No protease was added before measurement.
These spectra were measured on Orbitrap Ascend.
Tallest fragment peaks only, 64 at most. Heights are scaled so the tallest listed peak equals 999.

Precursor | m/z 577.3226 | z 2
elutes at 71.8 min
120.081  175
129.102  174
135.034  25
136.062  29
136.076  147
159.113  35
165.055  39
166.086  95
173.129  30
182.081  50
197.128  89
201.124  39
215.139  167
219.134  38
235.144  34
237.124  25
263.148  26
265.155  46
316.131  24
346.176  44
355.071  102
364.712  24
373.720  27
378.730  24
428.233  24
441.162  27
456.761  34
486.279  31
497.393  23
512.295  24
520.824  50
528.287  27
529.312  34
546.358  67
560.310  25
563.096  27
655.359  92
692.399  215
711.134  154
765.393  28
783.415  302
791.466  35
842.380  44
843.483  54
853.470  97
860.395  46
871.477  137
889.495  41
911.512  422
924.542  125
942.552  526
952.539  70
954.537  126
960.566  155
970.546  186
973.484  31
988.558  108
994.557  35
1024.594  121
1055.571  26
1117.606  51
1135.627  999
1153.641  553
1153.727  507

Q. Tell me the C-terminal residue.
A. Phenylalanine [F].

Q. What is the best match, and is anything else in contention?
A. ELKQRFSVF
P(correct): 99%
Also possible: none found

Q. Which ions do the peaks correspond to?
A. y1 (166.086), y2 (265.155), y5 (655.359), y6 (783.415), y7 (911.512), y8 (1024.594), b7 (889.495), b8 (988.558), b7-H2O (871.477), b8-H2O (970.546), a2 (215.139), a8 (960.566), precursor (1153.641), Imm-F (120.081)
Looks chimeric with: VTYVPVTTFK, 2+, precursor 577.83. Ions: b2 (201.124), b5 (560.310), y6 (692.399), y7 (791.466), y8 (954.537)